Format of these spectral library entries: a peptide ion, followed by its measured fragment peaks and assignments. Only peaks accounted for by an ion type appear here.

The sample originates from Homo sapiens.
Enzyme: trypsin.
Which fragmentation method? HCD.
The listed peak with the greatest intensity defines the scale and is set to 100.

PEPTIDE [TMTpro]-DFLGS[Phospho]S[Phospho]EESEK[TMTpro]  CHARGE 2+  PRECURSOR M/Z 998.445
120.081 28 imm(F)
305.214 56 tag ion
420.240 47 b1
451.319 81 y1
539.315 13 a2
567.309 14 b2
667.394 14 y3
680.394 29 b3
737.414 17 b4
796.436 15 y4
806.435 13 b5-H3PO4
949.455 100 precursor-H3PO4 2+
ID confidence: 99%